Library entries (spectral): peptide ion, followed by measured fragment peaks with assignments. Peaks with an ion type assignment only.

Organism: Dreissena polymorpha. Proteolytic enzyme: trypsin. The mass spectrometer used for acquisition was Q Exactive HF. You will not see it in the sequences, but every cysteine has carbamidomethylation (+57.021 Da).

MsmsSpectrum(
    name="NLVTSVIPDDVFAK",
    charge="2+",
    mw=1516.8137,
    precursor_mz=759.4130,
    peaks=[(120.081, 32, "immonium F"), (129.102, 27, "y1-H2O"), (130.086, 6, "y1-NH3"), (147.112, 12, "y1"), (183.150, 3, "int(IP-CO)"), (200.139, 100, "a2"), (201.123, 13, "y2-NH3"), (211.108, 3, "b2-NH3"), (211.143, 3, "int(IP)"), (218.149, 7, "y2"), (228.134, 64, "b2"), (270.144, 14, "int(VTS-H2O)"), (288.155, 7, "int(VTS)"), (309.192, 8, "b3-H2O"), (310.176, 7, "b3-NH3"), (327.202, 47, "b3"), (328.114, 17, "int(PDD)"), (365.218, 23, "y3"), (427.180, 15, "int(PDDV)"), (428.249, 9, "b4"), (464.287, 13, "y4"), (497.270, 8, "b5-H2O"), (574.253, 13, "int(PDDVF)"), (579.318, 16, "y5"), (645.289, 9, "int(PDDVFA)"), (773.384, 4, "y7-H2O"), (791.393, 84, "y7"), (904.476, 28, "y8"), (1003.542, 7, "y9"), (1090.577, 15, "y10"), (1191.624, 19, "y11"), (1290.695, 8, "y12")]
)
Probability correct: 0.99

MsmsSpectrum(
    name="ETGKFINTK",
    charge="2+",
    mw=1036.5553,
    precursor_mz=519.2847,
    peaks=[(74.060, 8, "immonium T"), (84.045, 6, "immonium E-H2O"), (84.081, 44, "immonium K-NH3"), (86.097, 9, "immonium L/I"), (87.056, 3, "immonium N"), (102.055, 9, "a1"), (120.081, 3, "immonium F"), (129.102, 100, "y1-H2O"), (130.086, 15, "y1-NH3"), (147.113, 23, "y1"), (203.102, 11, "a2"), (213.087, 8, "b2-H2O"), (230.150, 6, "y2-H2O"), (248.160, 20, "y2"), (344.194, 6, "y3-H2O"), (345.178, 8, "y3-NH3"), (362.203, 19, "y3"), (398.203, 7, "b4-H2O"), (404.239, 8, "y7(2+)"), (454.764, 10, "y8(2+)"), (458.258, 2, "y4-NH3"), (475.287, 12, "y4"), (510.279, 25, "prec-H2O(2+)"), (545.273, 13, "b5-H2O"), (622.355, 34, "y5"), (658.352, 8, "b6-H2O"), (807.474, 14, "y7")]
)
Probability correct: 0.99

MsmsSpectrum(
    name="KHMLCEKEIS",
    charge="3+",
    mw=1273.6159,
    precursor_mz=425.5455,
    peaks=[(102.056, 6, "immonium E"), (104.053, 22, "immonium M"), (106.050, 100, "y1"), (110.072, 50, "immonium H"), (133.043, 22, "immonium C(cam)"), (249.134, 47, "b2-NH3"), (266.161, 26, "b2"), (369.178, 6, "int(EKE-H2O)"), (379.191, 14, "b3-H2O"), (380.173, 22, "b3-NH3"), (382.193, 5, "int(HML)"), (387.187, 13, "int(EKE)"), (397.202, 21, "b3"), (405.159, 4, "int(MLC)"), (418.176, 5, "int(CEK)"), (464.232, 4, "b7(2+)"), (493.257, 4, "b4-NH3"), (510.286, 5, "b4"), (528.747, 5, "b8(2+)"), (547.217, 12, "int(CEKE)"), (782.332, 3, "b6-NH3"), (799.353, 10, "b6")]
)
Probability correct: 0.99

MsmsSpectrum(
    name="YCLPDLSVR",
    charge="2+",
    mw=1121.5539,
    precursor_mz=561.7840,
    peaks=[(86.097, 71, "immonium L/I"), (133.043, 2, "immonium C(cam)"), (136.076, 80, "immonium Y"), (173.128, 2, "int(LS-CO)"), (175.119, 20, "y1"), (201.123, 4, "int(LS)"), (213.087, 4, "int(PD)"), (246.127, 11, "int(CL-CO)"), (274.120, 2, "int(CL)"), (274.187, 2, "y2"), (296.106, 13, "a2"), (324.101, 54, "b2"), (326.171, 6, "int(LPD)"), (343.695, 9, "y6(2+)"), (361.220, 2, "y3"), (413.202, 1, "int(PDLS)"), (474.303, 48, "y4"), (589.330, 7, "y5"), (669.355, 5, "y6-NH3"), (686.383, 100, "y6"), (782.439, 1, "y7-NH3"), (799.467, 40, "y7"), (959.495, 7, "y8")]
)
Probability correct: 0.99